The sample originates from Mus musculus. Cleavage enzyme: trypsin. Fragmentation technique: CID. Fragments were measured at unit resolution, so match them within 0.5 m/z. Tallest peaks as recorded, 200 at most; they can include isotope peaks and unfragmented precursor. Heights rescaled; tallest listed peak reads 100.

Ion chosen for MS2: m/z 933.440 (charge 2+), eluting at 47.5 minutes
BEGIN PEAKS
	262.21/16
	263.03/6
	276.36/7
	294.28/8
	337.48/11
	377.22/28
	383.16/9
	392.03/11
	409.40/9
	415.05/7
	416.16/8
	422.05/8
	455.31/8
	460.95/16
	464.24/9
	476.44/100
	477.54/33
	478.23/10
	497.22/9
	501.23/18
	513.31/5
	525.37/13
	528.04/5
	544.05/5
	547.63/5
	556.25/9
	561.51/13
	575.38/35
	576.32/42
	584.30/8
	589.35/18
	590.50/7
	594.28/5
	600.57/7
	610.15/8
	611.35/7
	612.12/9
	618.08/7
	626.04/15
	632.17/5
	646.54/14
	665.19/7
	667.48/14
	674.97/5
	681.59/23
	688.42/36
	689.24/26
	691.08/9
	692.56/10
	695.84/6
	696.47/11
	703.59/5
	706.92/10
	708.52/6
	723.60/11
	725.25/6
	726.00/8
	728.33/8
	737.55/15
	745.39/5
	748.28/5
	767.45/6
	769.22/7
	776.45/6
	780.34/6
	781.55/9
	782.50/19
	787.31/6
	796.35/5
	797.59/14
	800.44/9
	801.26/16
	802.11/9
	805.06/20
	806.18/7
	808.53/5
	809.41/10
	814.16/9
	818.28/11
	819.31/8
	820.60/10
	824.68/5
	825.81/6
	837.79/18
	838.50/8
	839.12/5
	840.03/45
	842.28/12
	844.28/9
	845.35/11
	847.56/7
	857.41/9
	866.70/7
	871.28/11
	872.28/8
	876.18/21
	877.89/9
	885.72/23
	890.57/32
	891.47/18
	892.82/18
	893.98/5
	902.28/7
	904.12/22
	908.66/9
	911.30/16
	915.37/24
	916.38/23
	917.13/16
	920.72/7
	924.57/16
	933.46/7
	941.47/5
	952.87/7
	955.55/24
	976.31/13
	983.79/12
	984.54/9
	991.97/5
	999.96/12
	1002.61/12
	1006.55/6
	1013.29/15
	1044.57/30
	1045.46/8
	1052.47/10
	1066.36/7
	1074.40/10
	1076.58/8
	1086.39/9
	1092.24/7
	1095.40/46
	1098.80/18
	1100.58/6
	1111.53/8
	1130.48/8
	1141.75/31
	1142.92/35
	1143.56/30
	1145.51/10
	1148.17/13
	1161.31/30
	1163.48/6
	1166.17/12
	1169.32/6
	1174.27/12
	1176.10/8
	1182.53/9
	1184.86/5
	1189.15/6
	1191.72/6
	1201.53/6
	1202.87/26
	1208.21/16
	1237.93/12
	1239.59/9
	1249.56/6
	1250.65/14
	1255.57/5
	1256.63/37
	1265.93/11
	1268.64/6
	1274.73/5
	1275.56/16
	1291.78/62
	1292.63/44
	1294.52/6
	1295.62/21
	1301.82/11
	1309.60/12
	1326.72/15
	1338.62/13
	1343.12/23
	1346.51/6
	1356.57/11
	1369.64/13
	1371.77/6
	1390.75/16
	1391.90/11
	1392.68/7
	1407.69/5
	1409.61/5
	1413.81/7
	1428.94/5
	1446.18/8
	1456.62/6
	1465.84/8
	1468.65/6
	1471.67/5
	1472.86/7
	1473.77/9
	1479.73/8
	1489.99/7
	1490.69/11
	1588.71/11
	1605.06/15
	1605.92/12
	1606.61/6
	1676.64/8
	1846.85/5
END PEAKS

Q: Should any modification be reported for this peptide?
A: Yes. What should be reported: oxidation on M3.

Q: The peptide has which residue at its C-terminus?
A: Arginine (R).

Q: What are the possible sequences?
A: YEM[+15.9949]GNNPENLLVVDSR
Estimated probability: 99%
Other possibilities: none found

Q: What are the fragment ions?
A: 262.21 y2, 377.22 y3, 422.05 b3-H2O, 476.44 y4, 477.54 y4 isotope, 497.22 b4, 575.38 y5, 594.28 b5-NH3, 688.42 y6, 725.25 b6, 915.37 y8, 924.57 precursor-H2O++, 1044.57 y9, 1045.46 y9 isotope, 1141.75 y10, 1255.57 y11, 1291.78 b11, 1292.63 b11 isotope, 1369.64 y12, 1390.75 b12, 1391.90 b12 isotope, 1471.67 b13-H2O, 1472.86 b13-NH3

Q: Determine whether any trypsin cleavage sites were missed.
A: The peptide contains none.

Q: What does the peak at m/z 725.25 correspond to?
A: Identity of m/z 725.25: b6 - the first 6 residues (YEMGNN), charge 1+.

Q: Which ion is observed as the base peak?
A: m/z: 476.44 | Ion: y4 | Description: the last 4 residues (VDSR), charge 1+

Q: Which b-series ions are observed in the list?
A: b4, b6, b11 and b12.